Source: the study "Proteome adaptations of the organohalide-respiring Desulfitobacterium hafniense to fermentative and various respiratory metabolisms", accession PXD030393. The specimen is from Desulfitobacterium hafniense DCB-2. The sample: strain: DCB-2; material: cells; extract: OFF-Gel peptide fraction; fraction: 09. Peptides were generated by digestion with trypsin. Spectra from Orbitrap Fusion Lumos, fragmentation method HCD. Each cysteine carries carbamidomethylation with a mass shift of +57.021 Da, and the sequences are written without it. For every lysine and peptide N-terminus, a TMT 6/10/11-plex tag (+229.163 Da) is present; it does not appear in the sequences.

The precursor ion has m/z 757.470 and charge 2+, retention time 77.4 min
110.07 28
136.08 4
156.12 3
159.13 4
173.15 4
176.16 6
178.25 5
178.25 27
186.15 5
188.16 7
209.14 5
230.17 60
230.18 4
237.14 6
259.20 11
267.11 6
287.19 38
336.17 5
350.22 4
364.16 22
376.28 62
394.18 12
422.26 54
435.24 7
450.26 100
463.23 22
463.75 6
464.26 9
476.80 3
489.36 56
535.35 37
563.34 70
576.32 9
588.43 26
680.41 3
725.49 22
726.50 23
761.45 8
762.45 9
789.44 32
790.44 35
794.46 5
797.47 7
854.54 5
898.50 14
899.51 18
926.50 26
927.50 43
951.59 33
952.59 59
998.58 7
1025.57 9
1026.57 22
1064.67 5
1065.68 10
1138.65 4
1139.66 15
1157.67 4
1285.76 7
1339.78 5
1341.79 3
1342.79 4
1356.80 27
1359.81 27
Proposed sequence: GYLPEHVIK
Estimated confidence: 99%
Formula: C66[13C]8H118N14[15N]2O17
Monoisotopic mass: 1512.9070 Da
Matched intensity: 64%
Protein match: NADH dehydrogenase (Ubiquinone) 24 kDa subunit (Dhaf_1396, B8G2D4)
Protein positions: 42-50
Taxon: Desulfitobacterium hafniense
Explained peaks: 110.07: Imm-H, 136.08: Imm-Y, 209.14: int. HV-CO, 230.17: tag ion, 237.14: int. HV, 259.20: a1, 267.11: int. EH, 287.19: b1, 350.22: int. HVI, 364.16: int. PEH, 376.28: y1, 422.26: a2, 450.26: b2, 463.23: int. PEHV, 463.75: b6++, 489.36: y2, 535.35: a3, 563.34: b3, 576.32: int. PEHVI, 588.43: y3, 725.49: y4, 761.45: a5, 789.44: b5, 854.54: y5, 898.50: a6, 926.50: b6, 951.59: y6, 1025.57: b7, 1064.67: y7, 1138.65: b8